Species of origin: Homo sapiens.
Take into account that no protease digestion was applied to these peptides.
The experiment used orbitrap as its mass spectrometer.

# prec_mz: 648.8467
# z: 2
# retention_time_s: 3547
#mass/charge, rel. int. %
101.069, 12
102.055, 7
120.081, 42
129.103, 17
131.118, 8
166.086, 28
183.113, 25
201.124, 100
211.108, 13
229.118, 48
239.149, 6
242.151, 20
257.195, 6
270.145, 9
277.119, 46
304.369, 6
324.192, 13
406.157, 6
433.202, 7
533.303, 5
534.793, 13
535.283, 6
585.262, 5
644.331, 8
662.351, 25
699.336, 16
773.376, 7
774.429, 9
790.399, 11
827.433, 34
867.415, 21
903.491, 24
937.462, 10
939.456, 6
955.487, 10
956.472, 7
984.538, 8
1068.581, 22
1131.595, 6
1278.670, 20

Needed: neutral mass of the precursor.
A neutral mass of 1295.679 Da follows from (m/z − 1.00728) × 2.

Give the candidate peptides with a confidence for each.
EVLQKKFEEF, near certain, 99%

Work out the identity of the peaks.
{"a1": 102.055, "immonium F": 120.081, "y1": 166.086, "a2": 201.124, "b2-H2O": 211.108, "b2": 229.118, "internal LQ": 242.151, "y2-H2O": 277.119, "b3-H2O": 324.192, "y3-H2O": 406.157, "y8^2": 534.793, "y5": 699.336, "y6": 827.433, "y7-H2O": 937.462, "y7": 955.487, "b8-H2O": 984.538, "y8": 1068.581, "b9": 1131.595}

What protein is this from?
Spectrin alpha chain, non-erythrocytic 1 (SPTAN1, Q13813), residues 185 to 194.

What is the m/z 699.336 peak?
What appears at m/z 699.336 is y5, namely the last 5 residues (KFEEF), charge 1+.

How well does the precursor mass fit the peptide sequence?
The calculated value is m/z 648.8454, and the resulting error is +2.1 ppm.